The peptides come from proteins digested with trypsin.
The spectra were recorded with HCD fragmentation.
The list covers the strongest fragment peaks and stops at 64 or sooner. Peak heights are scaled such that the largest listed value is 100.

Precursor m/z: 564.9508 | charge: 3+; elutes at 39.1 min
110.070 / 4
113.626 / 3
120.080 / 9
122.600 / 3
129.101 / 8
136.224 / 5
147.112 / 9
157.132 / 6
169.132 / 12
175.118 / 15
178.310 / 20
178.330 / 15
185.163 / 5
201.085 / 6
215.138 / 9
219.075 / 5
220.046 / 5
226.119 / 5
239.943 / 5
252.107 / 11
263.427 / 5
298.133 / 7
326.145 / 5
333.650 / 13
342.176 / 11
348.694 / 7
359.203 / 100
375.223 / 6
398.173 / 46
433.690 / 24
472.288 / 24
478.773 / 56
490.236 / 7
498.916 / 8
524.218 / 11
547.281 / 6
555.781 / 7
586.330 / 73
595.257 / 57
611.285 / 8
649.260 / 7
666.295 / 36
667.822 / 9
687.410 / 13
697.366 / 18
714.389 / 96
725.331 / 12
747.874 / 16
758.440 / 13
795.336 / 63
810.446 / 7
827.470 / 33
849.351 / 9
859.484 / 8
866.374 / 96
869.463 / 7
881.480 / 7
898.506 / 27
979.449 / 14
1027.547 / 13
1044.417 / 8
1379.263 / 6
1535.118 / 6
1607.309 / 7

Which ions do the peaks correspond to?
175.12 is y1, 359.20 is y3, 472.29 is y4, 586.33 is y5, 714.39 is y6, 827.47 is y7, 898.51 is y8, 1027.55 is y9, 252.11 is b2, 524.22 is b5, 595.26 is b6, 298.13 is b6(2+), 666.30 is b7, 333.65 is b7(2+), 795.34 is b8, 398.17 is b8(2+), 866.37 is b9, 433.69 is b9(2+), 979.45 is b10, 490.24 is b10(2+), 611.29 is b12(2+), 667.82 is b13(2+), 342.18 is y3-NH3, 697.37 is y6-NH3, 348.69 is y6-H2O(2+), 810.45 is y7-NH3, 881.48 is y8-NH3, 649.26 is b7-NH3, 849.35 is b9-NH3, 201.09 is int. AE, 110.07 is imm H

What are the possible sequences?
NHASNAAEALQNIPSR
Assignment confidence: 99%

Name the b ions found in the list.
b2, b5, b6, b7, b8, b9, b10, b12 and b13.